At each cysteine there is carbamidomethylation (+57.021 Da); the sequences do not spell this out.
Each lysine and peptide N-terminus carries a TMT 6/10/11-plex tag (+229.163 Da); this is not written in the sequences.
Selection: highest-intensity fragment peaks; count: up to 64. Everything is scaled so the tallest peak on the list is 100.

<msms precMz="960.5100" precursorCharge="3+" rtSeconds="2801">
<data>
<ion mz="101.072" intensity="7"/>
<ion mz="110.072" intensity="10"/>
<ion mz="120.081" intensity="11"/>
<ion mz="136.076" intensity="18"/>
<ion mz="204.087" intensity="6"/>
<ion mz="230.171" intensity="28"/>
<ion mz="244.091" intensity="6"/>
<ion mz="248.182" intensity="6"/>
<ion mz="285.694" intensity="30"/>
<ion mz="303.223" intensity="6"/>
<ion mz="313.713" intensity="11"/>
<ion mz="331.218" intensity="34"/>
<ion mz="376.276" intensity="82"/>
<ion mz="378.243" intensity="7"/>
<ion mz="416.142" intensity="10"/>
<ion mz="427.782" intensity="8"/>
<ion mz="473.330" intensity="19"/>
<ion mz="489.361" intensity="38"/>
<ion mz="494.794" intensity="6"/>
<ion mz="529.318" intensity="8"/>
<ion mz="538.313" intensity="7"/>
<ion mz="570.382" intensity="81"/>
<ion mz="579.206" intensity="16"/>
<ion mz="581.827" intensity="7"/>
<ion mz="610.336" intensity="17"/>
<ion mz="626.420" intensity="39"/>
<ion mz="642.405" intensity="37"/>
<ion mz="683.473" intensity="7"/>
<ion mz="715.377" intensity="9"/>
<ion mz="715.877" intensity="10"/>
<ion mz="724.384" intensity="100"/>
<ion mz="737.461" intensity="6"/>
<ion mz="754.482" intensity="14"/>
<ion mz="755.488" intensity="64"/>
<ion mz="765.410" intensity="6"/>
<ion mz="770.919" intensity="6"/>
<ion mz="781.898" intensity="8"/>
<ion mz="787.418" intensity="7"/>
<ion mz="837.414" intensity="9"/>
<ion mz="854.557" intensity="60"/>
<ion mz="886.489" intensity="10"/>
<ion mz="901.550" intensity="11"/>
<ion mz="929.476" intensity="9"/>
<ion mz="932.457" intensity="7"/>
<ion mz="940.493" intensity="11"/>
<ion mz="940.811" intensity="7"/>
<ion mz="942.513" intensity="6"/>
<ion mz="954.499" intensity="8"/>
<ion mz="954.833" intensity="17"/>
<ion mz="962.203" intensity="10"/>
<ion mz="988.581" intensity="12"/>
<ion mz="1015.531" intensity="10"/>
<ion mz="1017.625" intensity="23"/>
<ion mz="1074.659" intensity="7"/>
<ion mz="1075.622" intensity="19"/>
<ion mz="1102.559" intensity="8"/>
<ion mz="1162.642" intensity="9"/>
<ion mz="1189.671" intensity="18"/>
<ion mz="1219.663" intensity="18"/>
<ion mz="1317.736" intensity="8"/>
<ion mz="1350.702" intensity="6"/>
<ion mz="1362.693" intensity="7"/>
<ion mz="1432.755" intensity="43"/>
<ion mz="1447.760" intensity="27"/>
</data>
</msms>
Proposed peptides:
- TPTLIVYGDQDPMGSSSFQHLK, probability 99%
Mods: only the fixed ones
Mass error: +4.9 ppm
Bonds covered: 19 of 21
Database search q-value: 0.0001
Residues whose order the peaks leave open: P2-T3, G8-D9
Labelled peaks: imm. Q (101.072), imm. H (110.072), imm. F (120.081), imm. Y (136.076), intact tag (230.171), int DQ (244.091), a(1) (303.223), y(3)^2+ (313.713), b(1) (331.218), y(1) (376.276), int GDQD (416.142), y(2) (489.361), y(6)^2+ (494.794), b(3) (529.318), y(7)^2+ (538.313), y(8)^2+ (581.827), y(9)^2+ (610.336), y(3) (626.420), b(4) (642.405), y(11)-H2O^2+ (715.377), y(11)-NH3^2+ (715.877), y(11)^2+ (724.384), y(4)-NH3 (737.461), y(4) (754.482), b(5) (755.488), y(12)^2+ (781.898), y(13)-NH3^2+ (837.414), b(6) (854.557), y(5) (901.550), precursor-H2O^3+ (954.499), precursor-NH3^3+ (954.833), y(6) (988.581), b(7) (1017.625), y(7) (1075.622), y(8) (1162.642), b(9) (1189.671), y(9) (1219.663), b(10) (1317.736), y(10) (1350.702), b(11) (1432.755), y(11) (1447.760)

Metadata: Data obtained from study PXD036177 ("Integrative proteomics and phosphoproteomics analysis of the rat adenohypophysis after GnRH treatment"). Organism(s): Rattus norvegicus. The sample: material: adenohypophysis; multiplexed conditions: negative control and GnRH (gonadorelin) treated. The protein sample was treated with trypsin for digestion. Setup: Q Exactive HF, HCD.